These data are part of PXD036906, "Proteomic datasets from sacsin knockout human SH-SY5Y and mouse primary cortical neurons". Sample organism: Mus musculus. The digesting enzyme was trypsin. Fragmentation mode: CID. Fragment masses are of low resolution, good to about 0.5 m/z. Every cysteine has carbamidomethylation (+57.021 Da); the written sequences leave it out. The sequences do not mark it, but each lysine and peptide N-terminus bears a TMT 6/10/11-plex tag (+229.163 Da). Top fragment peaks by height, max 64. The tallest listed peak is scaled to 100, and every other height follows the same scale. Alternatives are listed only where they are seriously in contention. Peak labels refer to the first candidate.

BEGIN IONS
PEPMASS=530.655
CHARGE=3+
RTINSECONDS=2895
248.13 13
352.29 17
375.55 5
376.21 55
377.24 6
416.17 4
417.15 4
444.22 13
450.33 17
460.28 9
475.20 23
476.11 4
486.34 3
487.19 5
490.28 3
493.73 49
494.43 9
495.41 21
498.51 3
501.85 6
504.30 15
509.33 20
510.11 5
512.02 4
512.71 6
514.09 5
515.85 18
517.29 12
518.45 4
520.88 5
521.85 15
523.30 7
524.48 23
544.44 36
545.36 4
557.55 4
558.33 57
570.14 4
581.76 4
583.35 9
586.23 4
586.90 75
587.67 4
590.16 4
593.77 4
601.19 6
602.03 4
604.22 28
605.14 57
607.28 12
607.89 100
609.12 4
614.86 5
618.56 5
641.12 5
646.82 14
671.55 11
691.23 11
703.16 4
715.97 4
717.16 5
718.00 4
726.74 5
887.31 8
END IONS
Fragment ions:
376.21 y1+ +K
475.20 y2+ +V
352.29 y4++ +VE
450.33 y6++ +PV
586.90 y9++ +SVS
691.23 b5+
887.31 b7+ +PV
444.22 b7++
558.33 b9++ +VE
607.89 b10++ +V
487.19 b3-H2O+
493.73 y7++ or b8++
604.22 y3+ or b4+
377.24 y1+ iso1
476.11 y2+ iso1
Suggested sequence: STSVSPVVEVK
Est. probability: 99%
Elemental formula: C65[13C]8H126N14[15N]2O22
Matched intensity: 51%
Protein match: SH3 domain-binding protein 4 (Sh3bp4, Q921I6)
Residues: 370-380
Neutral mass: 1588.943 Da